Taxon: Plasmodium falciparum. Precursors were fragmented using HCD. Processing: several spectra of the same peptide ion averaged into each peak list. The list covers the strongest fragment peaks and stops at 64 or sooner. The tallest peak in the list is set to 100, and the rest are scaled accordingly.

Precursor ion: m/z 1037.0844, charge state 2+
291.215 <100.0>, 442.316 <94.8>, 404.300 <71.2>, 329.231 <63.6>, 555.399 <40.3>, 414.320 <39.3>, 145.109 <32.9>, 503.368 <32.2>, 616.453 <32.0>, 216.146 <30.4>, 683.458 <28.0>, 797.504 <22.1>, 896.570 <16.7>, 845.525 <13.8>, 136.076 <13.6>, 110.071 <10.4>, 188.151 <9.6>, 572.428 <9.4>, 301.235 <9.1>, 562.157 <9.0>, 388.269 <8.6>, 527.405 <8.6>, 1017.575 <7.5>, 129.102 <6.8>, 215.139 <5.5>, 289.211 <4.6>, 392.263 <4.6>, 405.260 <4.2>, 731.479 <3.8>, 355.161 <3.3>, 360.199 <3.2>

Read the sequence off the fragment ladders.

The neutral mass calculated from the precursor m/z 1037.0844 and charge 2+ is 2072.154 Da.

Stepping through the y ions from the C-terminus, beginning from water plus a proton (19.018):
y1 291.215: +272.197 = K(+144.10)
y2 404.300: +113.085 = L/I
y3 503.368: +99.068 = V
y4 616.453: +113.085 = L/I
y5 731.479: +115.026 = D
y6 845.525: +114.046 = N
y8 1017.575: +172.050 = a gap that could be D + G
MH+ minus the last y ion: 1055.59 = a gap, not read here

The b ladder begins at 1.007 (a proton) and is read from the N-terminus:
b1 216.146: +215.139 = A with the terminal +144.10
b2 329.231: +113.085 = L/I
b3 442.316: +113.085 = L/I
b4 555.399: +113.083 = L/I
b5 683.458: +128.059 = Q
b6 797.504: +114.046 = N
b7 896.570: +99.066 = V

Joining the ladders at b 896.570 and y 1017.575: 160.02 = a gap that could be C + G

Partial sequence: [+144.1021]-ALLLQNV[gap 160.02][gap 172.050]NDLVLK[+144.1021]. Any L could be I.

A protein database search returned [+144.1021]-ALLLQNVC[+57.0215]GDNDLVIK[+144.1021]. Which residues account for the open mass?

- C[+57.0215]: calculated 160.031, observed 160.02
- GD: calculated 172.048, observed 172.050
Peptide mass: 2072.154 Da (calculated).

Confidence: 0.99
What each peak is:
| m/z | ion |
|---|---|
| 291.215 | y1 |
| 404.300 | y2 |
| 503.368 | y3 |
| 616.453 | y4 |
| 731.479 | y5 |
| 845.525 | y6 |
| 1017.575 | y8 |
| 216.146 | b1 |
| 329.231 | b2 |
| 442.316 | b3 |
| 555.399 | b4 |
| 683.458 | b5 |
| 797.504 | b6 |
| 896.570 | b7 |
| 188.151 | a1 |
| 301.235 | a2 |
| 414.320 | a3 |
| 527.405 | a4 |
| 145.109 | tag ion |